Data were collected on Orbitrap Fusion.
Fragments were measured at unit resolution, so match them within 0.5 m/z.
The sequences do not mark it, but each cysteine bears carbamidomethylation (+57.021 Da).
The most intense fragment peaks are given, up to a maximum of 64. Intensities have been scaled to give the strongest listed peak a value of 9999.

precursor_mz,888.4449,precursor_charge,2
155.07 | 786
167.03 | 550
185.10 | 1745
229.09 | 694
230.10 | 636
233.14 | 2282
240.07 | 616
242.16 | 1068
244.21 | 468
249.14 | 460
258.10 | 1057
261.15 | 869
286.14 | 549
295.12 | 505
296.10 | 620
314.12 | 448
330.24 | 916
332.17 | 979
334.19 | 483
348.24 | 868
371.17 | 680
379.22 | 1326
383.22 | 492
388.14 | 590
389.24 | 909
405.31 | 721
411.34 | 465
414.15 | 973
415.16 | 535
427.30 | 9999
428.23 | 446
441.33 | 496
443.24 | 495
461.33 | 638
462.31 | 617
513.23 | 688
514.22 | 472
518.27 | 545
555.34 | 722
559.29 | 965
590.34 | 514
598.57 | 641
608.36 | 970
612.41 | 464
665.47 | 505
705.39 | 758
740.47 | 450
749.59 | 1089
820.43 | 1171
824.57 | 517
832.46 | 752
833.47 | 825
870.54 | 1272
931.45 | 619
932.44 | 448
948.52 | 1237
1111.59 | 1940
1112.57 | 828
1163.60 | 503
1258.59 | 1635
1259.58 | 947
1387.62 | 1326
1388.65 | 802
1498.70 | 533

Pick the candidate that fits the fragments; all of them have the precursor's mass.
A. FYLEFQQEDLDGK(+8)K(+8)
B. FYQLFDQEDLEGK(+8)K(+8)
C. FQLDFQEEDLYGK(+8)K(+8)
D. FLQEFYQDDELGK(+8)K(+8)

The answer is D.

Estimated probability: 99%
Ion assignments: 155.07 y(1) | 233.14 a(2) | 261.15 b(2) | 330.24 y(3)-H2O | 348.24 y(3) | 371.17 b(3)-H2O | 389.24 b(3) | 443.24 y(4)-H2O | 461.33 y(4) | 518.27 b(4) | 590.34 y(5) | 705.39 y(6) | 749.59 y(12)-H2O²⁺ | 820.43 y(7) | 931.45 y(8)-NH3 | 932.44 y(8)-NH3 M+1 | 948.52 y(8) | 1111.59 y(9) | 1112.57 y(9) M+1 | 1258.59 y(10) | 1259.58 y(10) M+1 | 1387.62 y(11) | 1388.65 y(11) M+1 | 1498.70 y(12)-NH3